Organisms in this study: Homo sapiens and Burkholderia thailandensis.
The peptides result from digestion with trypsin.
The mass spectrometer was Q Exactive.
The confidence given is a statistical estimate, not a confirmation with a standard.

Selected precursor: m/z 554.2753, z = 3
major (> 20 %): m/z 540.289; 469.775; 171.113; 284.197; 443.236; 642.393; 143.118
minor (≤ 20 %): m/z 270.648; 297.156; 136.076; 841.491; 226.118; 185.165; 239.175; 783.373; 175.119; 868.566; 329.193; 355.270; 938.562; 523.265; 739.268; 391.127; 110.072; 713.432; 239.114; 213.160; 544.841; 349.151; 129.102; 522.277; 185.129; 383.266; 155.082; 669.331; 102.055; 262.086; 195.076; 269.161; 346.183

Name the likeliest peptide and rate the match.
{"VALVYGQM[Oxidation]NEPPGNR": 0.99}

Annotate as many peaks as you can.
imm. E (102.055) | imm. Y (136.076) | a2 (143.118) | internal-PG (155.082) | b2 (171.113) | y1 (175.119) | internal-AL (185.129) | internal-LV-CO (185.165) | internal-LV (213.160) | internal-M[Oxidation]N (262.086) | y5²⁺ (270.648) | b3 (284.197) | y3 (346.183) | internal-YGQ (349.151) | a4 (355.270) | b4 (383.266) | internal-M[Oxidation]NE (391.127) | y4 (443.236) | y5-NH3 (523.265) | y5 (540.289) | y6 (669.331) | y7 (783.373)